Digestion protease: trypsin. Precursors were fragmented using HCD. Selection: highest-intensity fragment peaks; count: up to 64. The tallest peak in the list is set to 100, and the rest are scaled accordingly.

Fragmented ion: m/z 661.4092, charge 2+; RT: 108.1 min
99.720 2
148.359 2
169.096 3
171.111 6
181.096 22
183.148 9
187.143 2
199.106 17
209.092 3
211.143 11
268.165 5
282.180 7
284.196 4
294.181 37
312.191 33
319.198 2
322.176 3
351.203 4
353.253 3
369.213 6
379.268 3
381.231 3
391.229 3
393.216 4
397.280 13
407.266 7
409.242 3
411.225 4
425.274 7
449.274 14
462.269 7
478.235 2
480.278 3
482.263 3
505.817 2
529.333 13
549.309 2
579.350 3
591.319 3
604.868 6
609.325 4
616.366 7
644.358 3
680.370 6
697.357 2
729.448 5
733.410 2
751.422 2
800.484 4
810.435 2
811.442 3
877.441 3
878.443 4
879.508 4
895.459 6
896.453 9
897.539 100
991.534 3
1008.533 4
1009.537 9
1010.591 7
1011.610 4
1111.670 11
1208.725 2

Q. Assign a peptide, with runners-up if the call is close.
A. IPTIPALSPLTAK
Est. probability: 0.99
Alternative assignments: -

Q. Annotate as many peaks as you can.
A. {"897.539": "y(9)", "294.181": "b(3)-H2O", "312.191": "b(3)", "181.096": "int. PT-H2O", "199.106": "int. PT", "449.274": "y(9)^2", "529.333": "y(5)", "397.280": "a(4)", "211.143": "b(2)", "1111.670": "y(11)", "183.148": "a(2)", "407.266": "b(4)-H2O", "616.366": "y(6)", "425.274": "b(4)", "282.180": "int. IPA", "604.868": "y(12)^2", "369.213": "int. PALS", "171.111": "int. PT-CO", "729.448": "y(7)", "800.484": "y(8)", "284.196": "a(3)", "480.278": "int. PTIPA", "409.242": "int. PTIP", "169.096": "int. PA", "579.350": "int. PALSPL", "505.817": "y(10)^2", "1208.725": "y(12)", "319.198": "y(3)"}

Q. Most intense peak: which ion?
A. You are looking at y(9) at m/z 897.539, which corresponds to the last 9 residues (PALSPLTAK), charge 1+.